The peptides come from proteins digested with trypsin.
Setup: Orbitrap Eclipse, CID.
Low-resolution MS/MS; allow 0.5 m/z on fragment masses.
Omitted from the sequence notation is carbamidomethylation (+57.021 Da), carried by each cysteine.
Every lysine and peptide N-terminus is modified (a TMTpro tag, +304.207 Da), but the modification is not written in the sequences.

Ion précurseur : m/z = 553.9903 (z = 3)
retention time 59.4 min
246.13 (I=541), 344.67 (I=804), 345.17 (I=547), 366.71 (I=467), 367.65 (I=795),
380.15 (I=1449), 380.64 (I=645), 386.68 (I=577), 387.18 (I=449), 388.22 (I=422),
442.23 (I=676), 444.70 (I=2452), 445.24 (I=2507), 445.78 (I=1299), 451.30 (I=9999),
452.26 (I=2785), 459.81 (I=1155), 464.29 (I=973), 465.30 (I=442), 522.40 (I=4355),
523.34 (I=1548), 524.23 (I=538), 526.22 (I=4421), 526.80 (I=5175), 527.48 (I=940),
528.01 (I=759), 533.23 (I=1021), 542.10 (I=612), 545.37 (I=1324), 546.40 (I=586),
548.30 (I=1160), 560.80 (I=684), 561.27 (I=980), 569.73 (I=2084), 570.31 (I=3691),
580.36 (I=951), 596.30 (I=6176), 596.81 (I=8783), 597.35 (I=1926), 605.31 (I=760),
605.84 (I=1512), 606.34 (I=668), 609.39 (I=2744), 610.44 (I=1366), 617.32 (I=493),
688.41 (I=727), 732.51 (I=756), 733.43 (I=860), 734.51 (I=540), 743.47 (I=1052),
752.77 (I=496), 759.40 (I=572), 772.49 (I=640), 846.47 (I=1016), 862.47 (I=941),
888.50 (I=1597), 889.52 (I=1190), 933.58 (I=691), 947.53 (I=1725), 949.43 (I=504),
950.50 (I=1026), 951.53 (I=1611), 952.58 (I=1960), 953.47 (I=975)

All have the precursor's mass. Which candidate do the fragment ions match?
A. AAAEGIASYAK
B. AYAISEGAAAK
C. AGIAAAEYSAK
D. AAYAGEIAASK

(C)
Matching b and y ions: 5 for A, 5 for B, 10 for C and 4 for D.

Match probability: 0.99
Peak assignments:
- 344.67: b5++
- 380.15: b6++
- 386.68: y4++
- 445.24: b7++
- 451.30: y1
- 452.26: y1 iso1
- 522.40: y2
- 523.34: y2 iso1
- 526.22: b8++
- 548.30: p-H2O+++
- 560.80: b9-H2O++
- 569.73: b9++
- 596.30: b10-H2O++
- 609.39: y3
- 610.44: y3 iso1
- 617.32: b4
- 688.41: b5
- 759.40: b6
- 772.49: y4
- 888.50: b7